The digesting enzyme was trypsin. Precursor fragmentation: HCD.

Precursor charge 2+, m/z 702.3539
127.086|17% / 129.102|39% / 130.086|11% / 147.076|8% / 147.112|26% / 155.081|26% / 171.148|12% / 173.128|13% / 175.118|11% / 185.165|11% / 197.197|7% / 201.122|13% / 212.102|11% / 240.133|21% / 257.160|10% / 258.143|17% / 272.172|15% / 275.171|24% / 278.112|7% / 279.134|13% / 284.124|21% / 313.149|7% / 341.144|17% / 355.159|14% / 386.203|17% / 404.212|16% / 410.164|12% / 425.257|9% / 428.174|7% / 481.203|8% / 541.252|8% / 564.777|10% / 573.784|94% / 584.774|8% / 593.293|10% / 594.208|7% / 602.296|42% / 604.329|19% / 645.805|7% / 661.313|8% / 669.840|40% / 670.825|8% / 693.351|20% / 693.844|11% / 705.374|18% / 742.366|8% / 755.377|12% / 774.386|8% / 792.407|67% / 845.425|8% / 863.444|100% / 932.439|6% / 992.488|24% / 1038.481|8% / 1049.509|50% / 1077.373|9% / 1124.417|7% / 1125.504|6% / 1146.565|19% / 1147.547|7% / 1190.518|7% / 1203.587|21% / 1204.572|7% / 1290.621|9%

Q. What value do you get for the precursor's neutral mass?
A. Mass (neutral) 1402.693 Da, computed as (m/z − 1.00728) × 2.

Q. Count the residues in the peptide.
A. 14 residues in total.

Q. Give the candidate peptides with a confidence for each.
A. LSGPGEASTSIEQK
Estimated confidence: confident

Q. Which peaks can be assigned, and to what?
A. 127.086 internal-GP-CO, 129.102 y1-H2O, 130.086 y1-NH3, 147.112 y1, 155.081 internal-GP, 173.128 a2, 201.122 b2, 212.102 internal-GPG, 240.133 b3-H2O, 257.160 y2-H2O, 258.143 b3, 275.171 y2, 284.124 internal-PGE, 341.144 internal-GPGE, 355.159 internal-PGEA, 386.203 y3-H2O, 404.212 y3, 564.777 y11-H2O++, 573.784 y11++, 593.293 y12-H2O++, 602.296 y12++, 604.329 y5, 645.805 y13++, 693.351 precursor-H2O++, 693.844 precursor-NH3++, 705.374 y6, 792.407 y7, 845.425 y8-H2O, 863.444 y8, 992.488 y9, 1049.509 y10, 1146.565 y11, 1203.587 y12, 1290.621 y13

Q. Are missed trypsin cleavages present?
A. Zero missed sites.